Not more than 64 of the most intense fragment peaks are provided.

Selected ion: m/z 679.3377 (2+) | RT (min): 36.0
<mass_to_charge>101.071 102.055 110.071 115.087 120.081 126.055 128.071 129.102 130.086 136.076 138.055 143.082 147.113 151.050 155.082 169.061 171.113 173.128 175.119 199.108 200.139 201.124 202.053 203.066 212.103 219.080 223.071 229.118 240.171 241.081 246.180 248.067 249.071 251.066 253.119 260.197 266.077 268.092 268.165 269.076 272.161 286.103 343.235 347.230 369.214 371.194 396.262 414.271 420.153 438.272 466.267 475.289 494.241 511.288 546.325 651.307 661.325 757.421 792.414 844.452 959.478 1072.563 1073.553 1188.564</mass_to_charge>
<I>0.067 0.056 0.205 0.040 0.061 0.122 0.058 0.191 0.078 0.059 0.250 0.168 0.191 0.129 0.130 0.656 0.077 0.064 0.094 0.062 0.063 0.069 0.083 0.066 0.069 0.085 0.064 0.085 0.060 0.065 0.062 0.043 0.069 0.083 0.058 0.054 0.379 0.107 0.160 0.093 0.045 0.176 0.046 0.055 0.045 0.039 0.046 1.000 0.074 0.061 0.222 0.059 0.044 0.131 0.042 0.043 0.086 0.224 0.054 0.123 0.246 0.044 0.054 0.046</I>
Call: [Formyl]-QEIDSPNAGATVK
Match probability: 0.80
Observed mass: 1356.661 Da
Matched peaks: 101.071 (Q immonium) | 102.055 (E immonium) | 129.102 (y1-H2O) | 130.086 (y1-NH3) | 147.113 (y1) | 246.180 (y2) | 268.092 (b2-H2O) | 269.076 (b2-NH3) | 272.161 (internal ATV) | 286.103 (b2) | 347.230 (y3) | 371.194 (a3) | 475.289 (y5) | 546.325 (y6) | 757.421 (y8) | 844.452 (y9) | 959.478 (y10) | 1072.563 (y11)

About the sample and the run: The sample derives from Drosophila melanogaster. Protein digestion was performed with trypsin. Peptides were fragmented with HCD and the spectra were recorded on Q Exactive.